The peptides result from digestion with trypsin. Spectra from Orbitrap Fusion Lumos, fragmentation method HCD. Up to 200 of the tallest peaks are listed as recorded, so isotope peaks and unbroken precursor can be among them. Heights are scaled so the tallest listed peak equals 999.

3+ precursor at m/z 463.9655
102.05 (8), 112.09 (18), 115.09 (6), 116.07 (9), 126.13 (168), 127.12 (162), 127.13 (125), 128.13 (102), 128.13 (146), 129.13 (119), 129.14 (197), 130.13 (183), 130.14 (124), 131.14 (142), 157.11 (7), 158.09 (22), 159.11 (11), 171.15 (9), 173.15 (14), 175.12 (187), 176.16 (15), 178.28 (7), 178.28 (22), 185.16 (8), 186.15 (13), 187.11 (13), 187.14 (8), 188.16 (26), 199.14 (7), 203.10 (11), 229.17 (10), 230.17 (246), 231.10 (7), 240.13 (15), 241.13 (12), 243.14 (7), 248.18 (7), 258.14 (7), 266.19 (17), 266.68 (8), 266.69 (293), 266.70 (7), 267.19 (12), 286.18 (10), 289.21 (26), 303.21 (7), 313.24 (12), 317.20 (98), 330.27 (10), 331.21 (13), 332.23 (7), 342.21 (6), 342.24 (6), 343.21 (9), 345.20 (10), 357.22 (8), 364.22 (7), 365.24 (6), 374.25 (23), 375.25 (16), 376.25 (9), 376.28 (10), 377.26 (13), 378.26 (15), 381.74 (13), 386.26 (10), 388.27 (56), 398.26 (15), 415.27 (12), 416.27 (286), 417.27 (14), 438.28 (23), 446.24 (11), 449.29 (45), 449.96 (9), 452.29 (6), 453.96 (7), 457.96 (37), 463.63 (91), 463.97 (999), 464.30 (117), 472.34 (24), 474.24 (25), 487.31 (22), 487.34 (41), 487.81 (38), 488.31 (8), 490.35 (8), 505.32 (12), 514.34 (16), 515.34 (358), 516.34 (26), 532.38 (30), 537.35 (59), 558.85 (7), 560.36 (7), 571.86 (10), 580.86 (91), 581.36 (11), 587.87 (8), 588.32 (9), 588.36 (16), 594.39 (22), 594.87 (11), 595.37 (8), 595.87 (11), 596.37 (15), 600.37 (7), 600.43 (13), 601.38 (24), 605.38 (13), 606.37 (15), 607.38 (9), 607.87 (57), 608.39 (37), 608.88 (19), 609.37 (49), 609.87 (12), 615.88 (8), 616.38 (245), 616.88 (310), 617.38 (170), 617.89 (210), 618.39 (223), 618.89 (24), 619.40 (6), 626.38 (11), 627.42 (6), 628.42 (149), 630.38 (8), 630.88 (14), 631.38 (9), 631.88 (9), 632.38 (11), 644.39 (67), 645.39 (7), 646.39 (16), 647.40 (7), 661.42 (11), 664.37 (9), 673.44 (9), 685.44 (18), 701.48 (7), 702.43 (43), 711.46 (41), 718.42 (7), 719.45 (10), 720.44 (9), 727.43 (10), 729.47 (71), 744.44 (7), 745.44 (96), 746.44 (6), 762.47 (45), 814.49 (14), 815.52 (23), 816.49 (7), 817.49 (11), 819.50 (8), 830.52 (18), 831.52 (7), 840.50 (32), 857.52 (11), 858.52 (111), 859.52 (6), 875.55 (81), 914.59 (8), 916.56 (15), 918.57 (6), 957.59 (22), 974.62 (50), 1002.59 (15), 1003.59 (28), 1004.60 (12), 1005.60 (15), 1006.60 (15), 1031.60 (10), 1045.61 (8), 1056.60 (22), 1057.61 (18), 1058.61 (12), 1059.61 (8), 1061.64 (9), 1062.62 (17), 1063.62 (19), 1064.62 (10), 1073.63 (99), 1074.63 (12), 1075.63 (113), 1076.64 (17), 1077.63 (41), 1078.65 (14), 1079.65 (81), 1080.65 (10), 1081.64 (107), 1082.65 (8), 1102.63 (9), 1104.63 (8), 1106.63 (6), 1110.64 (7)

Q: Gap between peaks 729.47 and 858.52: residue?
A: They sit 129.05 apart, and that matches glutamate (E) (residue mass 129.04).

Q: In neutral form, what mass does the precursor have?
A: 1388.875 Da, found by subtracting 1.00728 from the m/z and multiplying the difference by 3.

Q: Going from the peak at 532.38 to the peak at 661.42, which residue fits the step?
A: Spacing 129.04 -> glutamate (E), residue mass 129.04.

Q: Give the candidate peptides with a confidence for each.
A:
- (+229.16)-SVVLTEK(+229.16)R (99%)

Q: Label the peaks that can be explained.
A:
mz,ion
175.12,y1
532.38,y2
266.69,y2(2+)
661.42,y3
331.21,y3(2+)
762.47,y4
381.74,y4(2+)
875.55,y5
438.28,y5(2+)
974.62,y6
487.81,y6(2+)
537.35,y7(2+)
317.20,b1
416.27,b2
515.34,b3
628.42,b4
729.47,b5
858.52,b6
608.39,b7(2+)
157.11,y1-H2O
158.09,y1-NH3
644.39,y3-NH3
745.44,y4-NH3
957.59,y6-NH3
398.26,b2-H2O
711.46,b5-H2O
840.50,b6-H2O
289.21,a1
388.27,a2
487.34,a3
600.43,a4
701.48,a5
830.52,a6
457.96,precursor-H2O(3+)
463.97,precursor(3+)
171.15,internal VV-CO
199.14,internal VV
203.10,internal TE-CO
231.10,internal TE
487.31,internal EK(+229.16)
588.36,internal TEK(+229.16)
102.05,Imm-E
112.09,Imm-R-NH3
230.17,whole tag
126.13,reporter
127.12,reporter
127.13,reporter
128.13,reporter
128.13,reporter
129.13,reporter
129.14,reporter
130.13,reporter
130.14,reporter
131.14,reporter
267.19,y2(2+) iso1
417.27,b2 iso1
464.30,precursor(3+) iso1
488.31,y6(2+) iso1
516.34,b3 iso1
645.39,y3-NH3 iso1
746.44,y4-NH3 iso1
831.52,a6 iso1
859.52,b6 iso1

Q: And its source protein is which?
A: Complement C3 (C3, A0A8C0NYP3, Canis lupus), residues 720 to 727.

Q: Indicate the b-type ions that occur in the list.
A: b1, b2, b3, b4, b5, b6 and b7.